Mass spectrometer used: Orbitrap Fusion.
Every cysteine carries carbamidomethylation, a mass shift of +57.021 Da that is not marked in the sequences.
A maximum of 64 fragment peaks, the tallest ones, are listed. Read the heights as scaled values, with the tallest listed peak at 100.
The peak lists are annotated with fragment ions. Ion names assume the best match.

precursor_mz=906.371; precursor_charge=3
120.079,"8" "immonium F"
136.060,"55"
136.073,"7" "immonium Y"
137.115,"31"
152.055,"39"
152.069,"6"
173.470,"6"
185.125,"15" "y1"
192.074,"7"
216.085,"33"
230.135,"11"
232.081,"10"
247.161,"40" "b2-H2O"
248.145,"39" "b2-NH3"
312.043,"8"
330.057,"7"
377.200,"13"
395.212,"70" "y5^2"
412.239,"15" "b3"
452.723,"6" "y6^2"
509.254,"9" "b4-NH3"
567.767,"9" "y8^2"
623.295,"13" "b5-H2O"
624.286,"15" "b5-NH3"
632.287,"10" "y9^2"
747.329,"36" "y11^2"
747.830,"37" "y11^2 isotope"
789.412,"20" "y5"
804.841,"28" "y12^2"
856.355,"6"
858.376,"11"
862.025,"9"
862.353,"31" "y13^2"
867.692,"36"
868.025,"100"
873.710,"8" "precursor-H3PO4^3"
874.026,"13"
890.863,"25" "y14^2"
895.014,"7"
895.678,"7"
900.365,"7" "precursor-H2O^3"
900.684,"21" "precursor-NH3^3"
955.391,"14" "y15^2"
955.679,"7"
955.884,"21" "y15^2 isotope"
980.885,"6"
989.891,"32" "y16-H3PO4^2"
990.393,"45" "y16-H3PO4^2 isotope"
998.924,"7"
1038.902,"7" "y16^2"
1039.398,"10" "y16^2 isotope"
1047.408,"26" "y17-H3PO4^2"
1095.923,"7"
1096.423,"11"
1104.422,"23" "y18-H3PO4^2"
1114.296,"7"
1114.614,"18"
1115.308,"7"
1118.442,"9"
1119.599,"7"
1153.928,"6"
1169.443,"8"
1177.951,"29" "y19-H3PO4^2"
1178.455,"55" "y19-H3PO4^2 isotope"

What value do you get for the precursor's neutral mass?
Neutral mass: 2716.091 Da; formula: (m/z − 1.00728) × 3.

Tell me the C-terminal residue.
Arginine, written R.

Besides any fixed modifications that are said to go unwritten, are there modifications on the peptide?
Yes, namely a heavy SILAC label on K2, phosphorylation on S6, a heavy SILAC label on R18 and a heavy SILAC label on R21.

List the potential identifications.
QK(+8)FNDS(ph)EGDDTEETEDYR(+10)QFR(+10)
Est. probability: 99%

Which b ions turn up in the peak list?
b3.